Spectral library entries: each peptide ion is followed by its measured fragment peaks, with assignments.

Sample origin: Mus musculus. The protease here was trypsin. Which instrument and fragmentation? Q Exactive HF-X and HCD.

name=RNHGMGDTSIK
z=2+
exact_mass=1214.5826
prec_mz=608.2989
m/z:84.045 | relInt:8
m/z:84.081 | relInt:35 | annotation:immonium K-NH3
m/z:86.097 | relInt:43 | annotation:immonium L/I
m/z:104.054 | relInt:18 | annotation:immonium M
m/z:110.072 | relInt:24 | annotation:immonium H
m/z:129.102 | relInt:100 | annotation:y1-H2O
m/z:130.087 | relInt:35 | annotation:y1-NH3
m/z:147.113 | relInt:79 | annotation:y1
m/z:175.119 | relInt:20
m/z:214.529 | relInt:25
m/z:225.042 | relInt:6
m/z:240.097 | relInt:9
m/z:259.141 | relInt:6
m/z:260.197 | relInt:21 | annotation:y2
m/z:283.145 | relInt:5
m/z:347.228 | relInt:6 | annotation:y3
m/z:384.664 | relInt:7 | annotation:b7(2+)
m/z:448.278 | relInt:40 | annotation:y4
m/z:460.696 | relInt:21
m/z:469.700 | relInt:50 | annotation:b9-H2O(2+)
m/z:478.705 | relInt:23 | annotation:b9(2+)
m/z:526.244 | relInt:9 | annotation:b10-H2O(2+)
m/z:590.301 | relInt:8
m/z:591.285 | relInt:11
m/z:596.278 | relInt:9 | annotation:b5
m/z:599.295 | relInt:12 | annotation:prec-H2O(2+)
m/z:599.788 | relInt:36 | annotation:prec-NH3(2+)
m/z:652.828 | relInt:17
m/z:708.343 | relInt:8
m/z:716.858 | relInt:7
m/z:768.321 | relInt:40 | annotation:b7
m/z:782.381 | relInt:13
m/z:869.380 | relInt:4 | annotation:b8
m/z:928.412 | relInt:5 | annotation:y9-NH3
m/z:938.386 | relInt:15 | annotation:b9-H2O
m/z:956.405 | relInt:20 | annotation:b9
m/z:985.433 | relInt:9
m/z:1041.490 | relInt:18 | annotation:y10-H2O
m/z:1042.480 | relInt:13
m/z:1069.487 | relInt:16 | annotation:b10
Certainty: 99%